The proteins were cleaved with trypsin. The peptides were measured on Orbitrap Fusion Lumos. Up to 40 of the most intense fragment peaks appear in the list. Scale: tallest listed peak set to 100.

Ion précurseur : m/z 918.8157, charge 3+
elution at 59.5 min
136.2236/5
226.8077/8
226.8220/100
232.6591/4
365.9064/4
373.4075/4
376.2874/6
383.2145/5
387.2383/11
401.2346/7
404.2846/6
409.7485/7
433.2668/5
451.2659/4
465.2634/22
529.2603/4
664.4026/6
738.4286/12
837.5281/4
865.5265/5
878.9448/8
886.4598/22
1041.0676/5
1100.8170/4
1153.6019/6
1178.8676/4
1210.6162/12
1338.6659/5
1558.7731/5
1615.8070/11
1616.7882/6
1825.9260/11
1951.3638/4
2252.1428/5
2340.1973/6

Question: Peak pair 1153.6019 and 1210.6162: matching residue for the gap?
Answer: The gap is 57.0143, which matches glycine (G), residue mass 57.0215.

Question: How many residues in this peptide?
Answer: A total of 22 residues.

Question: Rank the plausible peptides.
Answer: (tmtpro)-VM(ox)IHQPLGGYQGQATDIEIHAR - 99%

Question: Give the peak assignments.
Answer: 465.26 b5 2+, 738.43 y6, 1210.62 y11, 1615.81 y15, 1825.93 y17, 401.23 b4 2+, 404.28 b1, 1153.60 y10, 664.40 b3, 376.29 a1, 383.21 y3, 865.53 b5-CH4SO, 1558.77 y14, 1338.67 y12